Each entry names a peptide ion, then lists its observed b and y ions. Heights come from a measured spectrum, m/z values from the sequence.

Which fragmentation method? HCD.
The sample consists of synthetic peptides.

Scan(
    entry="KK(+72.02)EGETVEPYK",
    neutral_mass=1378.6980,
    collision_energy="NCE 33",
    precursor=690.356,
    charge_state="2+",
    data=[(147.11,98,"y_1"),(310.18,22,"y_2"),(329.22,15,"b_2"),(407.23,100,"y_3"),(422.72,2,"b_7++"),(458.26,7,"b_3"),(487.25,5,"b_8++"),(526.25,17,"y_9++"),(535.77,12,"b_9++"),(536.27,15,"y_4"),(626.31,10,"y_10++"),(635.34,5,"y_5"),(644.32,8,"b_5"),(736.39,9,"y_6"),(745.37,11,"b_6"),(844.44,17,"b_7"),(865.43,3,"y_7"),(922.45,25,"y_8"),(973.48,51,"b_8"),(1051.49,50,"y_9"),(1070.54,30,"b_9"),(1233.60,10,"b_10"),(1251.61,33,"y_10")]
)

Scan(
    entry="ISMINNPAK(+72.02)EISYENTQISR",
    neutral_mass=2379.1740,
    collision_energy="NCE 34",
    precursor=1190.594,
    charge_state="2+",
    data=[(175.12,30,"y_1"),(201.12,11,"b_2"),(262.15,30,"y_2"),(332.16,17,"b_3"),(375.24,11,"y_3"),(503.29,12,"y_4"),(604.34,7,"y_5"),(673.33,12,"b_6"),(718.38,26,"y_6"),(847.43,23,"y_7"),(1010.49,28,"y_8"),(1097.52,100,"y_9"),(1210.61,69,"y_10"),(1339.65,66,"y_11"),(1539.76,31,"y_12"),(1610.80,23,"y_13"),(1707.85,82,"y_14"),(1821.90,15,"y_15"),(1935.94,11,"y_16")]
)

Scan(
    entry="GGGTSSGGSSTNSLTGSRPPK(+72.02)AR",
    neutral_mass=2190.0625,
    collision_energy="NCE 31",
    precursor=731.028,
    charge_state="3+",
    data=[(115.05,4,"b_2"),(172.07,11,"b_3"),(175.12,35,"y_1"),(272.17,15,"y_4++"),(273.12,24,"b_4"),(360.15,9,"b_5"),(442.26,2,"y_7++"),(446.27,2,"y_3"),(447.18,4,"b_6"),(470.77,3,"y_8++"),(521.29,8,"y_9++"),(640.38,8,"y_5"),(678.37,6,"y_12++"),(728.90,13,"y_13++"),(772.41,47,"y_14++"),(815.93,21,"y_15++"),(836.34,2,"b_11"),(844.44,51,"y_16++"),(872.95,98,"y_17++"),(916.47,100,"y_18++"),(959.98,87,"y_19++"),(1010.51,11,"y_20++")]
)

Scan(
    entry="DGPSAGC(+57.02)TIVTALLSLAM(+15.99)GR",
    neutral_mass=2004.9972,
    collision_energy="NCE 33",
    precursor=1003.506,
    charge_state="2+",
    data=[(173.06,11,"b_2"),(175.12,85,"y_1"),(232.14,27,"y_2"),(270.11,45,"b_3"),(357.14,9,"b_4"),(428.18,22,"b_5"),(450.21,23,"y_4"),(485.20,19,"b_6"),(563.30,12,"y_5"),(650.33,68,"y_6"),(763.41,40,"y_7"),(876.50,30,"y_8"),(947.53,41,"y_9"),(1048.58,99,"y_10"),(1147.65,100,"y_11"),(1260.73,34,"y_12"),(1361.78,31,"y_13"),(1578.83,16,"y_15")]
)

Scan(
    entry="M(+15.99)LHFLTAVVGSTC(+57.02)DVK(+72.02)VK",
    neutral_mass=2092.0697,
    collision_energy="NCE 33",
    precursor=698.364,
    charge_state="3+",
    data=[(147.11,22,"y_1"),(246.18,15,"y_2"),(398.19,12,"b_3"),(415.72,12,"b_7++"),(446.30,44,"y_3"),(465.25,5,"b_8++"),(545.25,21,"b_4"),(545.37,33,"y_4"),(658.34,22,"b_5"),(660.39,27,"y_5"),(759.39,20,"b_6"),(830.42,99,"b_7"),(916.98,3,"y_16++"),(929.49,100,"b_8"),(1028.56,13,"b_9"),(1065.52,30,"y_9"),(1085.58,4,"b_10")]
)

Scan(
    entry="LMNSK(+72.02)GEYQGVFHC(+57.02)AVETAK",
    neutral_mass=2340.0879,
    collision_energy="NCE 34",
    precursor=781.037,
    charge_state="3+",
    data=[(147.11,100,"y_1"),(218.15,47,"y_2"),(245.13,89,"b_2"),(319.20,62,"y_3"),(359.17,34,"b_3"),(448.24,45,"y_4"),(547.31,20,"y_5"),(618.35,46,"y_6"),(646.32,10,"b_5"),(991.97,10,"y_17++"),(1161.57,19,"y_10"),(1218.59,10,"y_11"),(1695.78,16,"y_15")]
)

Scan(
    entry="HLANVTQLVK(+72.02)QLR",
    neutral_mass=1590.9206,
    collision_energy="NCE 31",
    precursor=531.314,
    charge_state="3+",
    data=[(175.12,60,"y_1"),(218.62,2,"b_4++"),(251.15,23,"b_2"),(288.20,22,"y_2"),(308.69,12,"y_4++"),(318.68,18,"b_6++"),(322.19,11,"b_3"),(358.23,20,"y_5++"),(382.71,4,"b_7++"),(414.77,8,"y_6++"),(416.26,34,"y_3"),(436.23,60,"b_4"),(529.32,5,"y_8++"),(535.30,68,"b_5"),(616.38,100,"y_4"),(636.35,16,"b_6"),(671.40,2,"y_11++"),(709.41,2,"b_12++"),(715.45,92,"y_5"),(764.40,59,"b_7"),(828.53,40,"y_6"),(877.49,14,"b_8"),(956.59,35,"y_7"),(976.56,7,"b_9"),(1176.67,2,"b_10")]
)

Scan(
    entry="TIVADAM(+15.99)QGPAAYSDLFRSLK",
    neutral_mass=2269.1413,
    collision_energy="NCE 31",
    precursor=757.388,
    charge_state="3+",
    data=[(147.11,95,"y_1"),(215.14,29,"b_2"),(260.20,7,"y_2"),(314.21,37,"b_3"),(347.23,13,"y_3"),(385.24,30,"b_4"),(483.27,13,"y_8++"),(500.27,20,"b_5"),(600.32,4,"y_10++"),(718.34,27,"b_7"),(846.40,100,"b_8"),(850.43,15,"y_15++"),(943.46,30,"y_17++"),(1005.98,4,"b_19++"),(1028.51,39,"y_19++"),(1071.51,12,"b_11"),(1128.60,2,"y_9"),(1142.55,10,"b_12"),(1199.64,7,"y_10"),(1305.61,42,"b_13")]
)

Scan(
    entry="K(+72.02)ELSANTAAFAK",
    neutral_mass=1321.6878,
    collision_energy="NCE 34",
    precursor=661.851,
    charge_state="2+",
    data=[(147.11,40,"y_1"),(218.15,27,"y_2"),(330.17,83,"b_2"),(365.22,29,"y_3"),(408.71,4,"b_7++"),(436.26,27,"y_4"),(443.25,31,"b_3"),(507.29,15,"y_5"),(530.28,5,"b_4"),(601.32,9,"b_5"),(608.34,7,"y_6"),(722.38,17,"y_7"),(793.42,36,"y_8"),(880.45,72,"y_9"),(993.54,100,"y_10"),(1105.55,5,"b_10"),(1122.58,24,"y_11")]
)

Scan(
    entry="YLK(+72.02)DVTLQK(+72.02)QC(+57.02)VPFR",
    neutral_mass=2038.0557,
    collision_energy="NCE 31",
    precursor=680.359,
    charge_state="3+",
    data=[(175.12,23,"y_1"),(210.12,5,"y_3++"),(259.66,1,"y_4++"),(277.15,14,"b_2"),(322.19,4,"y_2"),(396.71,1,"b_6++"),(419.24,100,"y_3"),(477.27,21,"b_3"),(503.76,1,"y_7++"),(518.31,14,"y_4"),(592.30,21,"b_4"),(674.86,2,"y_10++"),(691.37,17,"b_5"),(781.90,2,"y_12++"),(792.41,19,"b_6"),(806.40,2,"y_6"),(810.92,1,"b_12++"),(905.50,2,"b_7"),(932.98,3,"b_14++"),(1033.56,15,"b_8"),(1233.67,2,"b_9")]
)